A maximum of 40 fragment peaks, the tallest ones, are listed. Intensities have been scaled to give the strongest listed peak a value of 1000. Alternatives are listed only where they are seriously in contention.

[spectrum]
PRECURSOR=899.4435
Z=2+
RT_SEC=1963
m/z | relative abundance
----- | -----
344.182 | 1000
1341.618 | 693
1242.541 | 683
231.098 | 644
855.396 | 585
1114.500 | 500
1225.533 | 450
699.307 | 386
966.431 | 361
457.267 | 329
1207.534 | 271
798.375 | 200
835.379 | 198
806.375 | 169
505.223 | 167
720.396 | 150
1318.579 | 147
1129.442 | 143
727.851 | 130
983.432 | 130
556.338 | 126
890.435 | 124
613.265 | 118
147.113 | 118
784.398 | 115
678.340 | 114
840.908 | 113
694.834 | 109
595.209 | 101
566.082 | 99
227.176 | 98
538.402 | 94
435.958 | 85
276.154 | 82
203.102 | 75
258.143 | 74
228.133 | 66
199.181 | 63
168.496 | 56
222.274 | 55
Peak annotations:
y1 +K: 147.113
y2 +E: 276.154
y4 +ND: 505.223
y6 +GH: 699.307
y7 +V: 798.375
y8 +G: 855.396
y10 +MQ: 1114.500
y11 +Q: 1242.541
y12 +V: 1341.618
y13²⁺ +L: 727.851
y14²⁺ +L: 784.398
b2 +TE: 231.098
b3 +L: 344.182
b4 +L: 457.267
b5 +V: 556.338
y2-H2O: 258.143
y9-NH3: 966.431
y11-NH3: 1225.533
y11-NH3²⁺: 613.265
a2: 203.102
precursor-H2O²⁺: 890.435
internal-LL-CO: 199.181
internal-LL: 227.176
internal-VQ: 228.133
Candidate peptides: {"TELLVQMQGVGHNDEK": "99%"}
Mods: none
Elemental formula: C75H124N22O27S
Theoretical neutral mass: 1796.8727 Da
Explained intensity: 78%
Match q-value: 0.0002
Source protein: Protein SUPPRESSOR OF K(+) TRANSPORT GROWTH DEFECT 1 (SKD1, Q9ZNT0)

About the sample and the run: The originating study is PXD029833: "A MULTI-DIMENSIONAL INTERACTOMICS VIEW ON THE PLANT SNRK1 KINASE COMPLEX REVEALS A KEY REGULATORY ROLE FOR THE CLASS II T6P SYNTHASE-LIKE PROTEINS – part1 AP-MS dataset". Sample origin: Arabidopsis thaliana. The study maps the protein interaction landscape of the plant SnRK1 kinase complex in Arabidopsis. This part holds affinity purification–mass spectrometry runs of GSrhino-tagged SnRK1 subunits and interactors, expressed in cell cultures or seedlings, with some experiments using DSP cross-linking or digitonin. Proteins were proteolysed with trypsin.